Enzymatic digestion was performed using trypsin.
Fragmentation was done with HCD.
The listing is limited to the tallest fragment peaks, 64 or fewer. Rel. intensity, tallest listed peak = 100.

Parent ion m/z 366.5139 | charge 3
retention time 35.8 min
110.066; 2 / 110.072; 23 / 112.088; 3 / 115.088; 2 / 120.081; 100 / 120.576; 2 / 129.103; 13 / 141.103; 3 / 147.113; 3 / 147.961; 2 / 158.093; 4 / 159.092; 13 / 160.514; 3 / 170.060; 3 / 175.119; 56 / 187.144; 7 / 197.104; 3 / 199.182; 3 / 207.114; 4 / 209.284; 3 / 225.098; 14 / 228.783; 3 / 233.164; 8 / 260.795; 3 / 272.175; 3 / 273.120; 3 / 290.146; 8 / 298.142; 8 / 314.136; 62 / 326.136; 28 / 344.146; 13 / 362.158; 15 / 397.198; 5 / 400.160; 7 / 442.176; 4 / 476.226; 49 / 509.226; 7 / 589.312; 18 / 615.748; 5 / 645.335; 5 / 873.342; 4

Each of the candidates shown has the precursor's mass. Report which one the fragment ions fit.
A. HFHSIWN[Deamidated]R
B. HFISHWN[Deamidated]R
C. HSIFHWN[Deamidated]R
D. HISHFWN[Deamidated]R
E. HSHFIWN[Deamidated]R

E. Count the b and y ions that match: 5 for A, 3 for B, 4 for C, 3 for D and 7 for E.

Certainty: 99%
Peak annotations: H immonium at 110.07, R-NH3 immonium at 112.09, F immonium at 120.08, y1-NH3 at 158.09, W immonium at 159.09, y1 at 175.12, a2 at 197.10, b2 at 225.10, y2-NH3 at 273.12, y2 at 290.15, b3-H2O at 344.15, b3 at 362.16, y3 at 476.23, b4 at 509.23, y4 at 589.31